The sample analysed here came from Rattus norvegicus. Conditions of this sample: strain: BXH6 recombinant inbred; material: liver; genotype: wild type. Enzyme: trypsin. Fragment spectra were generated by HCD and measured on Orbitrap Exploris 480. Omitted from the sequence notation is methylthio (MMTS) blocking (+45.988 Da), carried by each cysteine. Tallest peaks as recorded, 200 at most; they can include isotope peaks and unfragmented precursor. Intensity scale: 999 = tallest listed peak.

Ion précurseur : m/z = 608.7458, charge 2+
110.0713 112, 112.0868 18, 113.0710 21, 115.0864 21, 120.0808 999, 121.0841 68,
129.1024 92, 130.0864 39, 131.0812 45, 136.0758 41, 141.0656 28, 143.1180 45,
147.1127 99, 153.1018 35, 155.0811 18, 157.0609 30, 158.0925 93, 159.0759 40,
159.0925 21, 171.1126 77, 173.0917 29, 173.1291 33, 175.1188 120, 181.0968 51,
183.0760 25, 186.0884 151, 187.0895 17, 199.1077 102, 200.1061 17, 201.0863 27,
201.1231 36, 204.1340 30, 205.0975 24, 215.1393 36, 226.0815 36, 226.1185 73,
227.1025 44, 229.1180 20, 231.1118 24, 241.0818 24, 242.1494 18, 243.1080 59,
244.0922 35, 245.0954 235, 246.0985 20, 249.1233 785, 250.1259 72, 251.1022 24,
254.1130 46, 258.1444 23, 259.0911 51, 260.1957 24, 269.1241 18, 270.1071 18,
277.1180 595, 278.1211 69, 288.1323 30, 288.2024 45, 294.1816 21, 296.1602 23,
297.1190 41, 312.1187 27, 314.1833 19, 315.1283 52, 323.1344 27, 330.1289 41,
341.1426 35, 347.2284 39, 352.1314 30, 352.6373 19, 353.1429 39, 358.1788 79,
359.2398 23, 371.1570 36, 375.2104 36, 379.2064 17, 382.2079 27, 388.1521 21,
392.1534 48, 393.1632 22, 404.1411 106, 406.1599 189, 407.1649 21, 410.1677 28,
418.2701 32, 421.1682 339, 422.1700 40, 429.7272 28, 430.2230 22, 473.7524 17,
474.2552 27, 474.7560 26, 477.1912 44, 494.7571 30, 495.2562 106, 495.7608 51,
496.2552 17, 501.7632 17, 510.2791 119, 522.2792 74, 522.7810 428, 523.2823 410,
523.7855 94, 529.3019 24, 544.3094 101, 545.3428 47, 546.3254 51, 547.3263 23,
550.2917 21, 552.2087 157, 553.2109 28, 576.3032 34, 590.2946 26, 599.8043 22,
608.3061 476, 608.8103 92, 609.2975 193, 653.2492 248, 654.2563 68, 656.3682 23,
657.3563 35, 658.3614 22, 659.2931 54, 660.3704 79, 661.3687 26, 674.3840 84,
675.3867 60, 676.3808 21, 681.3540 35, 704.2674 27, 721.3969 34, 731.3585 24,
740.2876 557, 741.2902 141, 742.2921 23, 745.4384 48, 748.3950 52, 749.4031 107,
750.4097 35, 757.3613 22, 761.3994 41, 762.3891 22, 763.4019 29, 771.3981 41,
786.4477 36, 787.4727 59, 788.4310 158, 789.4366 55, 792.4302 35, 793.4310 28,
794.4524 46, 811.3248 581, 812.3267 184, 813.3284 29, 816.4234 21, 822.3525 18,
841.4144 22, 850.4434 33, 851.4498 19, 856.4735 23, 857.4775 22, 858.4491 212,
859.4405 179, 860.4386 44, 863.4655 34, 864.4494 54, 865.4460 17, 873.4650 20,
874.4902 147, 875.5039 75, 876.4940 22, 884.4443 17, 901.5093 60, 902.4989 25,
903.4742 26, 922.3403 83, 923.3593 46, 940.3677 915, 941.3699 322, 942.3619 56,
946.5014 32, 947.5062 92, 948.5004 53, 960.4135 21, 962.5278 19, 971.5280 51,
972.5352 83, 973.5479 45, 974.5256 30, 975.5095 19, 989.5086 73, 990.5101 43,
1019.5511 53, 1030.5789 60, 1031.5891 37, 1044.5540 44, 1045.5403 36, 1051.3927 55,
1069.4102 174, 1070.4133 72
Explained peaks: 175.1188 = y1, 421.1682 = y3, 552.2087 = y4, 740.2876 = y6, 811.3248 = y7, 940.3677 = y8, 1069.4102 = y9, 277.1180 = b2, 406.1599 = b3, 158.0925 = y1-NH3, 404.1411 = y3-NH3, 1051.3927 = y9-H2O, 388.1521 = b3-H2O, 249.1233 = a2, 131.0812 = internal-AS-CO, 141.0656 = internal-AS-H2O, 159.0759 = internal-AS, 173.0917 = internal-EA-CO, 183.0760 = internal-EA-H2O, 201.0863 = internal-EA, 241.0818 = internal-EE-H2O, 259.0911 = internal-EE, 312.1187 = internal-EEA-H2O, 330.1289 = internal-EEA, 112.0868 = imm(R-NH3), 120.0808 = imm(F), 121.0841 = imm(F) 13C, 250.1259 = a2 13C, 278.1211 = b2 13C, 407.1649 = b3 13C, 422.1700 = y3 13C, 553.2109 = y4 13C, 741.2902 = y6 13C, 742.2921 = y6 13C2, 812.3267 = y7 13C, 813.3284 = y7 13C2, 941.3699 = y8 13C, 1070.4133 = y9 13C
Candidate: FEEASTMPCR
Match confidence: secure
Modified residues: only the fixed ones
Taxon: Rattus norvegicus
Neutral mass: 1215.477 Da